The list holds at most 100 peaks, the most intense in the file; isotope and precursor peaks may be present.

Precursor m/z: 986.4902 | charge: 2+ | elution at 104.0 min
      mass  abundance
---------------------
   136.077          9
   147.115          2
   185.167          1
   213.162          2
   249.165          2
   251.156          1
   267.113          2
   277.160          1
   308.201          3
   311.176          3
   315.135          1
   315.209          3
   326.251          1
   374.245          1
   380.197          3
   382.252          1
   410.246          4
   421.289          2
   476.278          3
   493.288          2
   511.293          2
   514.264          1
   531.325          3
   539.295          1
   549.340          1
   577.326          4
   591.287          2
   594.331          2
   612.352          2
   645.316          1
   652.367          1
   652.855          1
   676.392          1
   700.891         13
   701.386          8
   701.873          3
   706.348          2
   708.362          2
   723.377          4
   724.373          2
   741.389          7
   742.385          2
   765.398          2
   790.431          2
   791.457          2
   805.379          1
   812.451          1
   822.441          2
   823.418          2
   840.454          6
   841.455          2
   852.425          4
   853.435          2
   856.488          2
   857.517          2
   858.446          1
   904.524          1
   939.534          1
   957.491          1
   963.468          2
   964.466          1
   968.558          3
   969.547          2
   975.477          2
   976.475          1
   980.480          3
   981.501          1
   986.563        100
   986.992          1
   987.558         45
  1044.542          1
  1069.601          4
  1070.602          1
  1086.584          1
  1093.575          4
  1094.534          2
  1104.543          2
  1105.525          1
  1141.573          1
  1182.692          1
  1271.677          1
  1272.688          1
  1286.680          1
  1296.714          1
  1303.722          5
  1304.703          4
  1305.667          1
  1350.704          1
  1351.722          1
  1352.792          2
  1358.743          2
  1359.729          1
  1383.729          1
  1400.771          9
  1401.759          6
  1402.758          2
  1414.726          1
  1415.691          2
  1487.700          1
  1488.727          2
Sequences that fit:
* GMYDFSGQFAFHVGLPAK, 0.45
* something else, 0.55
Ion assignments: 136.077 -> Y immonium | 1069.601 -> y10-NH3 | 315.209 -> y3 | 147.115 -> y1 | 1358.743 -> y13 | 1070.602 -> y10-NH3 isotope | 1271.677 -> y12 | 1272.688 -> y12 isotope | 939.534 -> y9

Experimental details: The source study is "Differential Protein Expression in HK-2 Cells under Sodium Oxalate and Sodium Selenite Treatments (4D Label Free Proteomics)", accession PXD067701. Sample organism: Homo sapiens. Conditions of this sample: strain: HK-2; material: cells. Digestion enzyme: trypsin. The mass spectrometer used was Q Exactive, with HCD as the fragmentation method.